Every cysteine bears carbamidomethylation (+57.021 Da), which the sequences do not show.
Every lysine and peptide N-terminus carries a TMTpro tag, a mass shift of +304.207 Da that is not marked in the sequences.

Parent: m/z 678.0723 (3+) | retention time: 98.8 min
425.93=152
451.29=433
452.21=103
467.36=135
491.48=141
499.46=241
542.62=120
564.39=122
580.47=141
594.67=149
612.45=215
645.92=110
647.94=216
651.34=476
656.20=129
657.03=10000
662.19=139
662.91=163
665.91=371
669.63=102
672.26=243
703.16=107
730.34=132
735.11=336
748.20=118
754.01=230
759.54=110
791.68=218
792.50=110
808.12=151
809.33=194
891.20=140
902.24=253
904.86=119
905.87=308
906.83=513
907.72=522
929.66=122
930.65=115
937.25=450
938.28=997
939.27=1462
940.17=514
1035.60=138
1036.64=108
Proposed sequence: LKM(ox)PEMNIK (very likely)
Modified residues: oxidation on M3
Molecular formula: C72[13C]21H161N15[15N]6O23S2
Calculated mass: 2031.2042 Da
Share of listed intensity explained: 13%
Bonds covered: 5 of 8
Observed mass: 2031.195 Da
Residues whose order the peaks leave open: L1-M3, M6-N7
Interpreted peaks:
| m/z | ion |
|---|---|
| 451.29 | y1 |
| 452.21 | y1 iso1 |
| 499.46 | b3^2 |
| 612.45 | b5^2 |
| 672.26 | precursor-H2O^3 |
| 735.11 | b7^2 |
| 791.68 | b8^2 |
| 938.28 | y5 |

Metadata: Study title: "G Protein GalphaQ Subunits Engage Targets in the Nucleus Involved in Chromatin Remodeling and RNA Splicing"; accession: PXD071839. Origin (species): Homo sapiens. Conditions of this sample: strain: HEK293A; material: cells; extract: streptavidin pulldown of biotinylated proteins; multiplexed conditions: Galphaq(Q209L)-TurboID, Galphaq(wild type)-TurboID, TurboID-CaaX control. Digestion: trypsin. Fragmentation by CID; spectra measured on Orbitrap Fusion. Low-resolution MS/MS; allow 0.5 m/z on fragment masses.